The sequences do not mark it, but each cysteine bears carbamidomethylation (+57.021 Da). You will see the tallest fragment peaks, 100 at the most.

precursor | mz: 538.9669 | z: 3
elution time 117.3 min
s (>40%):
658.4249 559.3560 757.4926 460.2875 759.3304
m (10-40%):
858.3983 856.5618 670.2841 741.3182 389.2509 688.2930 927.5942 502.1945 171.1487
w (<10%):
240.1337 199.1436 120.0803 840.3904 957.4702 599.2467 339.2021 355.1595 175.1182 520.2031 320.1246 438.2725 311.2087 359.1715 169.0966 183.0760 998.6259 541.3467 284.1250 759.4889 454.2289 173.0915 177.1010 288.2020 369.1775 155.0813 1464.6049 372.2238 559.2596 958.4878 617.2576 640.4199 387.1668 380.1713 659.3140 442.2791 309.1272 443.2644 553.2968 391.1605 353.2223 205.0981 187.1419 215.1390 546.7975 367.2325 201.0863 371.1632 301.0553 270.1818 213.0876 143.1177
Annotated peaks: 175.1182 y1, 288.2020 y2, 389.2509 y3, 460.2875 y4, 559.3560 y5, 658.4249 y6, 757.4926 y7, 856.5618 y8, 927.5942 y9, 998.6259 y10, 201.0863 b2, 520.2031 b5, 617.2576 b6, 688.2930 b7, 759.3304 b8, 858.3983 b9, 957.4702 b10, 372.2238 y3-NH3, 442.2791 y4-H2O, 443.2644 y4-NH3, 541.3467 y5-H2O, 640.4199 y6-H2O, 183.0760 b2-H2O, 387.1668 b4-H2O, 502.1945 b5-H2O, 599.2467 b6-H2O, 670.2841 b7-H2O, 741.3182 b8-H2O, 840.3904 b9-H2O, 173.0915 a2, 169.0966 PA internal, 171.1487 VV-CO internal, 177.1010 GF-CO internal, 187.1419 TI-CO internal, 199.1436 VV internal, 205.0981 GF internal, 213.0876 DP internal, 215.1390 TI internal, 240.1337 PAA internal, 270.1818 AVV internal, 284.1250 DPA internal, 320.1246 GFD internal, 339.2021 PAAV internal, 355.1595 DPAA internal, 391.1605 AGFD internal, 438.2725 PAAVV internal, 120.0803 imm. F
Best hit: EAGFDPAAVVVVATIR
Confidence: 0.99
Modifications: none | Theoretical neutral mass: 1613.8777 Da | Precursor mass error: +0.7 ppm | Cleavages seen: 12 of 15 | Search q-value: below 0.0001 | Order not shown by the fragments: E1-A2, G3-D5

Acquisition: Sample from Staphylococcus aureus. The digesting enzyme was trypsin. The measurements were made on Orbitrap Fusion Lumos.